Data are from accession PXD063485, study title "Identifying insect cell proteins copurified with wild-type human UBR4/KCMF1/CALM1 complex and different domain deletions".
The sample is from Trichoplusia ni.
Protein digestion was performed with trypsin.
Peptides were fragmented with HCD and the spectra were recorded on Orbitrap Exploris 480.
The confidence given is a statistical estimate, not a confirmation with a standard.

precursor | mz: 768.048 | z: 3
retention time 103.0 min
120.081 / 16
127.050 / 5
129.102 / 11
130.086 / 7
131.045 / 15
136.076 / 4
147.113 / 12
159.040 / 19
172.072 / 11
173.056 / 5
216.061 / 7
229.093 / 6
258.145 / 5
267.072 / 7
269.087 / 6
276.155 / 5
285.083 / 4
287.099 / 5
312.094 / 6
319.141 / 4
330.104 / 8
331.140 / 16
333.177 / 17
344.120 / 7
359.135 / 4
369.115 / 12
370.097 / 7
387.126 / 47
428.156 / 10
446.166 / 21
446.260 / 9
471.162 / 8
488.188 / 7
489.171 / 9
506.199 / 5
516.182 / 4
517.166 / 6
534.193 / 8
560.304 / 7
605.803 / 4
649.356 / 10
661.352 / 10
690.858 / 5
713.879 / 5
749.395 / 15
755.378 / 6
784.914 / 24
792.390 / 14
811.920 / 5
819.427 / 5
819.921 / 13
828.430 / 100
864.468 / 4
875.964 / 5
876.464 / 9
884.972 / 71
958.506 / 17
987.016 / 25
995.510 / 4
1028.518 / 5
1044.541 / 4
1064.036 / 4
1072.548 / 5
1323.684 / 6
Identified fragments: 147.113 y1, 276.155 y2, 333.177 y3, 446.260 y4, 560.304 y5, 661.352 y6, 792.390 y7, 1028.518 y9, 649.356 y11^2+, 713.879 y12^2+, 749.395 y13^2+, 784.914 y14^2+, 828.430 y15^2+, 884.972 y16^2+, 958.506 y17^2+, 987.016 y18^2+, 1072.548 y20^2+, 159.040 b1, 216.061 b2, 330.104 b3, 387.126 b4, 534.193 b5, 129.102 y1-H2O, 130.086 y1-NH3, 258.145 y2-H2O, 819.427 y15-H2O^2+, 819.921 y15-NH3^2+, 875.964 y16-H2O^2+, 876.464 y16-NH3^2+, 1064.036 y20-NH3^2+, 312.094 b3-H2O, 369.115 b4-H2O, 370.097 b4-NH3, 516.182 b5-H2O, 517.166 b5-NH3, 131.045 a1, 506.199 a5, 172.072 internal GN, 229.093 internal GNG, 319.141 internal NGF, 120.081 Imm-F
Suggested sequence: [Carbamyl]-DGNGFISAAELRHVMTNLGEK (85%)
Mods: carbamylation on the N-terminus | Chemical formula: C97H156N30O33S | Explained intensity: 79% | From protein: Calmodulin isoform X1 (LOC113505800, A0A7E5WVW2) | Organism: Trichoplusia ni | Residues the ladder does not order: L11-R12, H13-V14